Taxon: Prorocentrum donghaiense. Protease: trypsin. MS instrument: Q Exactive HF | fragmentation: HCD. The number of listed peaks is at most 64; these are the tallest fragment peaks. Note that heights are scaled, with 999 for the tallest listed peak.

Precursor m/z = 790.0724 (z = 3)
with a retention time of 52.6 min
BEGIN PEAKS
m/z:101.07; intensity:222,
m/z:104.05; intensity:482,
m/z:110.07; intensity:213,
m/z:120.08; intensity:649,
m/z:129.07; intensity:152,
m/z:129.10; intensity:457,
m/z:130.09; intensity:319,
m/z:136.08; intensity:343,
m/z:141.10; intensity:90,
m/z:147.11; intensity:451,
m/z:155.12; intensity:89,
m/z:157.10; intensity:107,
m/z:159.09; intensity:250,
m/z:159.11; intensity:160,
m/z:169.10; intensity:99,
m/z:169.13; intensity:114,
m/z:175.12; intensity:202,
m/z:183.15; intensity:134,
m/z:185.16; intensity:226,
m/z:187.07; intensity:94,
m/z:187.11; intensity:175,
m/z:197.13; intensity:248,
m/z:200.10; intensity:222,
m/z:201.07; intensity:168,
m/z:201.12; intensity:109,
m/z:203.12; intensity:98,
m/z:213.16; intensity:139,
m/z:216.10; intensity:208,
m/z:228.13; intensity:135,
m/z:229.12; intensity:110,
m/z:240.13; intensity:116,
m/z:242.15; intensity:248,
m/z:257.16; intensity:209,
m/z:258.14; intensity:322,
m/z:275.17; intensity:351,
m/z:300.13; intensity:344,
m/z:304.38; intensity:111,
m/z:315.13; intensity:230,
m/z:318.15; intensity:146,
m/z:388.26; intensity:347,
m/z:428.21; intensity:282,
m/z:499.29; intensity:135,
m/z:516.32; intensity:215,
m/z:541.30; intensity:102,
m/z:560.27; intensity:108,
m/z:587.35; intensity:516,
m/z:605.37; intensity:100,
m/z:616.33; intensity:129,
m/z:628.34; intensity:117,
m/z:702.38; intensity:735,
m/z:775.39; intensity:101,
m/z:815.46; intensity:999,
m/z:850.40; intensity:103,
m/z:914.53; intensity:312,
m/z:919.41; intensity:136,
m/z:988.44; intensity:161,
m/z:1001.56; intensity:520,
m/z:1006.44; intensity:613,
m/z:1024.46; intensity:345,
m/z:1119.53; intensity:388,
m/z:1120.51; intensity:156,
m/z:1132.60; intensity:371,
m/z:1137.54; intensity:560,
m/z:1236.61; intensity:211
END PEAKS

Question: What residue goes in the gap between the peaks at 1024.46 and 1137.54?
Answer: Taking the difference yields 113.08, in agreement with leucine or isoleucine (L/I), residue mass 113.08.

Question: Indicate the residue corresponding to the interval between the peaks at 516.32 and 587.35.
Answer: The step is 71.03; alanine (A) has residue mass 71.04 and matches it.

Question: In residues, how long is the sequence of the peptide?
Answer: The peptide is 23 residues long.

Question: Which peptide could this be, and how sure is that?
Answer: {"VPYTTSGSGSSLVMSVLDAQIQK": "99%"}

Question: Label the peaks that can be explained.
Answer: immonium Q 101.07, immonium M 104.05, y1-H2O 129.10, y1-NH3 130.09, immonium Y 136.08, y1 147.11, int. SV-CO 159.11, int. SV-H2O 169.10, a2 169.13, int. LV-CO 185.16, int. DA 187.07, int. SV 187.11, b2 197.13, int. AQ 200.10, int. SL 201.12, int. LV 213.16, int. LD 229.12, int. QI 242.15, y2-H2O 257.16, y2-NH3 258.14, y2 275.17, int. VMS-H2O 300.13, int. DAQ 315.13, int. VMS 318.15, y3 388.26, int. LDAQ 428.21, y4-NH3 499.29, y4 516.32, y5 587.35, y11 2+ 616.33, y6 702.38, y7 815.46, b9 850.40, y8 914.53, b10-H2O 919.41, y9 1001.56, b11-H2O 1006.44, b11 1024.46, b12-H2O 1119.53, y10 1132.60, b12 1137.54, b13 1236.61

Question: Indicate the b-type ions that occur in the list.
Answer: b2, b9, b11, b12 and b13.

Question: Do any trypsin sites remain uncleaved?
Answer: None were missed.

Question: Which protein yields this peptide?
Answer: Proteasome subunit beta (PCOR1329_LOCUS60874, A0ABN9VSU4, Prorocentrum cordatum), residues 140 to 162 (not unique: other genes encoding it, 1).